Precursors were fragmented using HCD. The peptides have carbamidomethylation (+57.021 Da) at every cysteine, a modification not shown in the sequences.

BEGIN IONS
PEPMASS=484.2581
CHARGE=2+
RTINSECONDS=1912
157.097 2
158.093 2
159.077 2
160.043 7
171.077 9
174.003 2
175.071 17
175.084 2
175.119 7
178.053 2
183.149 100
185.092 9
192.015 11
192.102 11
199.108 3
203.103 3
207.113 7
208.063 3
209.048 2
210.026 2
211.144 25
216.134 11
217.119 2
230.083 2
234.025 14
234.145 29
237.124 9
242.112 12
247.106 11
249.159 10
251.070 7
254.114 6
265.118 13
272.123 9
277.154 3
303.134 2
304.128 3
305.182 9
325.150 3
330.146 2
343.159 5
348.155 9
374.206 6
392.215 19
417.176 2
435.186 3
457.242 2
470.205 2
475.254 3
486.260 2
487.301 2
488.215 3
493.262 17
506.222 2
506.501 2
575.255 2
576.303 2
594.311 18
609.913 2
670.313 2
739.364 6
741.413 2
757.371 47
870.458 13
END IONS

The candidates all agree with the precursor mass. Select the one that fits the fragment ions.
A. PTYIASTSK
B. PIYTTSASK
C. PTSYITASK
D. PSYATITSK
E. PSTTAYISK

Result: B, PIYTTSASK.

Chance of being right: 0.99
Peak labels:
m/z 183.15: a2
m/z 757.37: y7
m/z 234.15: y2
m/z 211.14: b2
m/z 392.22: y4
m/z 594.31: y6
m/z 493.26: y5
m/z 870.46: y8
m/z 265.12: int YT
m/z 216.13: y2-H2O
m/z 247.11: int YT-H2O
m/z 249.16: int IY-CO
m/z 305.18: y3
m/z 185.09: int TT-H2O
m/z 237.12: int YT-CO
m/z 739.36: y7-H2O
m/z 374.21: b3
m/z 277.15: int IY
m/z 203.10: int TT
m/z 475.25: b4
m/z 457.24: b4-H2O
m/z 217.12: y2-NH3
m/z 159.08: int SA
m/z 576.30: b5